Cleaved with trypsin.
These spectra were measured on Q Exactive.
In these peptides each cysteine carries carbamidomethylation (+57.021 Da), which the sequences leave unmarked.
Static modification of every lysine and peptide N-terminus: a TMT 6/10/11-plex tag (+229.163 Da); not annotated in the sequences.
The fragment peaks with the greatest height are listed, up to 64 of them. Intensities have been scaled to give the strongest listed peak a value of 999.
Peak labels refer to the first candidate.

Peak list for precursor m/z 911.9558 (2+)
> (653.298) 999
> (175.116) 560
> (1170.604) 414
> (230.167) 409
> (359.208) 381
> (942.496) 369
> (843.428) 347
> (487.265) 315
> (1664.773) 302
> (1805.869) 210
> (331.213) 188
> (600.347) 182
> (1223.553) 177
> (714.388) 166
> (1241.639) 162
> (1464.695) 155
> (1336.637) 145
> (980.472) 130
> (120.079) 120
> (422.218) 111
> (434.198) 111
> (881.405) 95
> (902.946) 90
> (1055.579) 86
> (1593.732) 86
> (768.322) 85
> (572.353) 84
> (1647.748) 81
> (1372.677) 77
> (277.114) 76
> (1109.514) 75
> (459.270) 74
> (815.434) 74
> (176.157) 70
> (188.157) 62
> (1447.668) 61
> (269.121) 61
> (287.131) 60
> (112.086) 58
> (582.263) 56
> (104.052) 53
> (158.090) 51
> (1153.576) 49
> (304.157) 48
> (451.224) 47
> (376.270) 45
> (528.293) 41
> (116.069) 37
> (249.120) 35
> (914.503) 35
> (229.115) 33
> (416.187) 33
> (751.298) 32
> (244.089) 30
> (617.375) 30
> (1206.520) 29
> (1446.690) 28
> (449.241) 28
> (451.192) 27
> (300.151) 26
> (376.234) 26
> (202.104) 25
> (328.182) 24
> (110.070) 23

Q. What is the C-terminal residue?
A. It is arginine (R).

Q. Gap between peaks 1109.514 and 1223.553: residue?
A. The spacing comes out at 114.039. That corresponds to asparagine (N), residue mass 114.043.

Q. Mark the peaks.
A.
ion	m/z
y1 +R	175.12
y2 +E	304.16
y3 +F	451.22
y4 +M	582.26
y5 +A	653.30
y6 +D	768.32
y7 +L	881.41
y8 +V	980.47
y9 +E	1109.51
y10 +N	1223.55
y11 +L	1336.64
y12 +Q	1464.70
b1 +E	359.21
b2 +Q	487.27
b3 +L	600.35
b4 +N	714.39
b5 +E	843.43
b6 +V	942.50
b7 +L	1055.58
b8 +D	1170.60
b9 +A	1241.64
b10 +M	1372.68
y1-17	158.09
y2-17	287.13
y3-17	434.20
y6-17	751.30
y10-17	1206.52
y12-18	1446.69
y12-17	1447.67
b8-17	1153.58
a1	331.21
a2	459.27
a3	572.35
a5	815.43
a6	914.50
precursor-18(2+)	902.95
int EV	229.12
int NE	244.09
int FE-28	249.12
int FE	277.11
int LDA	300.15
int VLD	328.18
Imm-M	104.05
Imm-R-17	112.09
Imm-F	120.08
tag ion	230.17

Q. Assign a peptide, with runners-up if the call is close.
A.
- EQLNEVLDAMFER (probable, 90%)

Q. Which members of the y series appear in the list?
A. y1, y2, y3, y4, y5, y6, y7, y8, y9, y10, y11 and y12.

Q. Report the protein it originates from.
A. cAMP-dependent protein kinase type II regulatory subunit (NEMVEDRAFT_v1g169332, A7SDH8), residues 139 to 151.

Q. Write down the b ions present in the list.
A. b1, b2, b3, b4, b5, b6, b7, b8, b9 and b10.

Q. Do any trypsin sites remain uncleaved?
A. It has none.